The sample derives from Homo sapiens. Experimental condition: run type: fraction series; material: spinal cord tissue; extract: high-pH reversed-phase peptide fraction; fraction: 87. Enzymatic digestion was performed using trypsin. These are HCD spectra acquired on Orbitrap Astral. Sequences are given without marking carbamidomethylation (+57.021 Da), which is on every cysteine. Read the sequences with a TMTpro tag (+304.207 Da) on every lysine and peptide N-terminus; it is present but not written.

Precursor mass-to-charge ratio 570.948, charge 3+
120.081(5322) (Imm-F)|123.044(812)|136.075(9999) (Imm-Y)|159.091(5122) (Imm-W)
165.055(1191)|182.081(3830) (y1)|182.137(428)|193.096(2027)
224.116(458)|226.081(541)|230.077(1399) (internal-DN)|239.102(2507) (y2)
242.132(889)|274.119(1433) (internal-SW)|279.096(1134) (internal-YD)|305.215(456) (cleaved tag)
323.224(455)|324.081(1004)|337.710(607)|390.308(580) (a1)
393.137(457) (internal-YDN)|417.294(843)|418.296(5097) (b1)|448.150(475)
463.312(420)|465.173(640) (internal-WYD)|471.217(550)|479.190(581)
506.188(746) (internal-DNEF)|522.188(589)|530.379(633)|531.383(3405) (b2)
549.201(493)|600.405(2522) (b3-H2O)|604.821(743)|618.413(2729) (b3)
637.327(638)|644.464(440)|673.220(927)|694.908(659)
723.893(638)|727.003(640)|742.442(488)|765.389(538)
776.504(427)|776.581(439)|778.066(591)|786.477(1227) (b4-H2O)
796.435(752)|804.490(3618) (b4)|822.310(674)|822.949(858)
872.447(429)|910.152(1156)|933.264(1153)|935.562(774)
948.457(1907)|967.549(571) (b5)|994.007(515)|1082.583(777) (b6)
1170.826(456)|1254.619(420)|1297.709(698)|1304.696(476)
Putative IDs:
1) LISWYDNEFGY: 99%
Molecular formula: C76[13C]7H112N14[15N]2O23; Calculated monoisotopic mass: 1709.8262 Da; Explained intensity: 64%; Bonds covered: 8 of 10; Species: Homo sapiens; Measured neutral mass: 1709.822 Da; Specificity: one end was not made by the enzyme